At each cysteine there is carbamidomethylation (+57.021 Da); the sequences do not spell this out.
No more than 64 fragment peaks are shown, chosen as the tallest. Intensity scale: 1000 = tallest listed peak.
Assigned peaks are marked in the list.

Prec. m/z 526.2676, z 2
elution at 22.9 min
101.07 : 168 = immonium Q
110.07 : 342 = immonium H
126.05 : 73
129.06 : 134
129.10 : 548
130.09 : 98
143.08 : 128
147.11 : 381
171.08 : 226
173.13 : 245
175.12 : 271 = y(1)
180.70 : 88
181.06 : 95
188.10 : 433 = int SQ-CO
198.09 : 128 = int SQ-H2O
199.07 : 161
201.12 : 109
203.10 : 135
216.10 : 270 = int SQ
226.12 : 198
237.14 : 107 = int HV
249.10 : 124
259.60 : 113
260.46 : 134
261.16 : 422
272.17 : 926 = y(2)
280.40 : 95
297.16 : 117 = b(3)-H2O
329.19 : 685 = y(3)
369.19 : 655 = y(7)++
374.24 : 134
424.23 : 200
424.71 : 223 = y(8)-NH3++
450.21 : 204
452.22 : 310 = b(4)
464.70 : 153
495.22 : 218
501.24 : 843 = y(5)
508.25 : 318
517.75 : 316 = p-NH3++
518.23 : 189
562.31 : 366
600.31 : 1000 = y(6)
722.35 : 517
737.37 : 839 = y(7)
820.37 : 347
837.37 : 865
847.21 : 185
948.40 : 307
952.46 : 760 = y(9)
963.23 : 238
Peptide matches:
1. VSQHVGDGPR | confident
Modifications: none | Mass error: -0.0 ppm | Termini: one end was not made by the enzyme | Residues whose order the peaks leave open: S2-Q3, G6-D7

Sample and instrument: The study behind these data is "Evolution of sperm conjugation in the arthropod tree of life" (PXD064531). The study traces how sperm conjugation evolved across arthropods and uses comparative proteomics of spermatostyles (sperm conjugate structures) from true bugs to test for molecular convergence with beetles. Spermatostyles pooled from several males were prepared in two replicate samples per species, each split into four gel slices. Recorded for this sample: organism: Cuerna striata; material: spermatostyles (pooled from several males); extract: SDS-PAGE gel slice, in-gel tryptic digest; fraction: gel slice 2. Proteins were subjected to digestion with trypsin. Acquisition instrument: Orbitrap Fusion Lumos.